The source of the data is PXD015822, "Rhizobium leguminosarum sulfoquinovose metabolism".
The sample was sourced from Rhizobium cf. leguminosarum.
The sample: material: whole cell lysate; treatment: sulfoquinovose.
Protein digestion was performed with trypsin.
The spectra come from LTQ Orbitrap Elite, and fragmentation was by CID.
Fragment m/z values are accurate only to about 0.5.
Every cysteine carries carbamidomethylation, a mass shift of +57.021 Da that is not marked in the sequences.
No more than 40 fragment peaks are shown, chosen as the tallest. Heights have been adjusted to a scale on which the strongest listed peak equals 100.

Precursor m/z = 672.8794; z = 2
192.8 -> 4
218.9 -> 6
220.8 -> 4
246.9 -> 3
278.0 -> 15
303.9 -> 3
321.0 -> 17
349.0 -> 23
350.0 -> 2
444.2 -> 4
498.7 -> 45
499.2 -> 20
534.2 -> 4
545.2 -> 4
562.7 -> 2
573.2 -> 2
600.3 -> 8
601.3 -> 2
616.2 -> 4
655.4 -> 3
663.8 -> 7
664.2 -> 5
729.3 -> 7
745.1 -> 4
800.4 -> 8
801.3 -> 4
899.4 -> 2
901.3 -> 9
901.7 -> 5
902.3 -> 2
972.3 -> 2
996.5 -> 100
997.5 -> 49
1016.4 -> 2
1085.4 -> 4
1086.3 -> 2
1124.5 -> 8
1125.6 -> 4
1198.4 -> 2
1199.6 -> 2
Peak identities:
y4 444.2
y6 +GV 600.3
y7 +E 729.3
y8 +A 800.4
y9 +V 899.4
y10 +P 996.5
y10++ 498.7
y11++ +A 534.2
y12 +G 1124.5
y12++ 562.7
b2 +GY 220.8
b3 +G 278.0
b4 +A 349.0
b6 +PV 545.2
b7 +A 616.2
b8 +E 745.1
b10 +GV 901.3
b11 +A 972.3
b12 +I 1085.4
b13 +L 1198.4
a4 321.0
parent-H2O++ 663.8
y6 iso1 601.3
y8 iso1 801.3
y10 iso1 997.5
b12 iso1 1086.3
y12 iso1 1125.6
Hits:
1) GYGAPVAEGVAILK, probability 99%
Mass error: -0.5 ppm; Bonds covered: 11 of 13; Residues whose order the peaks leave open: G1-Y2, G9-V10